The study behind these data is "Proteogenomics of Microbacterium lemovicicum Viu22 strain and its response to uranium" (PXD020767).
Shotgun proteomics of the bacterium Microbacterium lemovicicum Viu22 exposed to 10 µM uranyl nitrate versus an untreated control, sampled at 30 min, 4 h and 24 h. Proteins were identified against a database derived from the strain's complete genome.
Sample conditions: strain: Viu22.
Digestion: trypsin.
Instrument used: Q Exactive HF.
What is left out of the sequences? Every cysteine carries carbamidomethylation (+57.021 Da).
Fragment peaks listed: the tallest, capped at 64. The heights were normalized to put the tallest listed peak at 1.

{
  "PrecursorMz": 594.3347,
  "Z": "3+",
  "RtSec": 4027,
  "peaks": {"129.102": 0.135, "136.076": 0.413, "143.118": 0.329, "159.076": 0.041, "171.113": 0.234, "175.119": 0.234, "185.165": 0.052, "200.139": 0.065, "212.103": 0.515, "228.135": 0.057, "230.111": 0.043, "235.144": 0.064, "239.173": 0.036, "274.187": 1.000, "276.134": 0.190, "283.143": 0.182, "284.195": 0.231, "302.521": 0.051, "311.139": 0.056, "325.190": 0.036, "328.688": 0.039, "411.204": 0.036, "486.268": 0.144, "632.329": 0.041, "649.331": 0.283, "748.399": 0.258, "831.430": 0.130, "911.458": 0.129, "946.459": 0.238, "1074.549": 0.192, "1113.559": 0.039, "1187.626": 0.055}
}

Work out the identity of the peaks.
143.118 a2
171.113 b2
175.119 y1
284.195 b3
486.268 y4-NH3
632.329 y5
831.430 y7
946.459 y8
1074.549 y9
1187.626 y10

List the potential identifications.
GLLVPNIKDAQELNTR, almost certain, 99%
Further peaks fit a co-eluting peptide: GAFYVYPDVR, 2+, precursor 593.80. Ions: y2 274.187, b3 276.134, y5 649.331, y6 748.399, y7 911.458